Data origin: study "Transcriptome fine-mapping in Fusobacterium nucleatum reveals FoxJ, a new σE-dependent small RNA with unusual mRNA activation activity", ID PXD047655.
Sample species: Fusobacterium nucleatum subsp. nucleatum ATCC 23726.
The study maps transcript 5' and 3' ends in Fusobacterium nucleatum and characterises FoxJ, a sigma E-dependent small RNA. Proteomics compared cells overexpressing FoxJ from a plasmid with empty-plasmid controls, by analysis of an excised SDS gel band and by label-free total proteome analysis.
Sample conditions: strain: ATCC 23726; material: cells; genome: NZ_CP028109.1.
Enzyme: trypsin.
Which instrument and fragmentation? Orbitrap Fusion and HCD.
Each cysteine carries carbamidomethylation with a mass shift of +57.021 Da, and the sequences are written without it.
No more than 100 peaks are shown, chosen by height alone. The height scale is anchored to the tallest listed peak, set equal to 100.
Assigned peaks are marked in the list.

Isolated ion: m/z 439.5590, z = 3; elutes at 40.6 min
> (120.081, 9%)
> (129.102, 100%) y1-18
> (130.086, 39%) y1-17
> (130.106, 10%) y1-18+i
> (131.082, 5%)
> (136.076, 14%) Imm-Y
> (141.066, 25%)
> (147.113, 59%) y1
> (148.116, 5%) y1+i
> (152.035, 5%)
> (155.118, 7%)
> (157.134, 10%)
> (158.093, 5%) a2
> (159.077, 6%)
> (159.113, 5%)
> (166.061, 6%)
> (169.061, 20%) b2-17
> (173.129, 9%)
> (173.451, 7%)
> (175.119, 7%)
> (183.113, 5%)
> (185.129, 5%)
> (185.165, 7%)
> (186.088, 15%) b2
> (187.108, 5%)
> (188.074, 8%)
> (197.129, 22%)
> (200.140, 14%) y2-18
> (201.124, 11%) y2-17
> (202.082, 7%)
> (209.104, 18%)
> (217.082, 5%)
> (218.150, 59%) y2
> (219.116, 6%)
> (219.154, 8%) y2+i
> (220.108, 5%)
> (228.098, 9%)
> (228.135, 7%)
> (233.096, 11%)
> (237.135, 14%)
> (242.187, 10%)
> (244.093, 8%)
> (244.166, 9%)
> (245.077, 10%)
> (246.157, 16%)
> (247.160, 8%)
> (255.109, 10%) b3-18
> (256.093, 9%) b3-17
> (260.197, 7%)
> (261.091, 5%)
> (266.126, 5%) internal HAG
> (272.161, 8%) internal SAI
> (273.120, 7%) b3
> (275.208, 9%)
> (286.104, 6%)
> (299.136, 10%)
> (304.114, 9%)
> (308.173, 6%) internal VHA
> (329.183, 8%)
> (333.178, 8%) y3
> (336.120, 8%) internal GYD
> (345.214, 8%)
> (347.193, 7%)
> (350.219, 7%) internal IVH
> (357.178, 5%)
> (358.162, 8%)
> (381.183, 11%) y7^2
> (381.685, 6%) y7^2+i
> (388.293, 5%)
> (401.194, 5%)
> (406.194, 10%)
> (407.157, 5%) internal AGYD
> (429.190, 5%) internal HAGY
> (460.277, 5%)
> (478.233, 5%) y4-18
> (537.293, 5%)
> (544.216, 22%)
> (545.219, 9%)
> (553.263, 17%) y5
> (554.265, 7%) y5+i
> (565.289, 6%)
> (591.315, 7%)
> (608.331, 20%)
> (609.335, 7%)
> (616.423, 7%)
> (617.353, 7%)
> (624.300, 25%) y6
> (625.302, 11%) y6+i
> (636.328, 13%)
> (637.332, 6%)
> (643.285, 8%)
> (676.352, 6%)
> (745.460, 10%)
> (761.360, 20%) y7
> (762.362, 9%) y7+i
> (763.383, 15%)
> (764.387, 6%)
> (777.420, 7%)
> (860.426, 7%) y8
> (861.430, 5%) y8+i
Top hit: ANSAIVHAGYDAK
Reliability: firm, 99%
Calculated mass: 1315.6521 Da | Precursor mass error: +2.4 ppm | Bond coverage: 9 of 12 | Protein: FAD dependent oxidoreductase (glpO, D5RC44) | Location: 65-77 | Protein's organism: Fusobacterium nucleatum | Stretches of unproven order: A1-N2, A4-I5, G9-Y10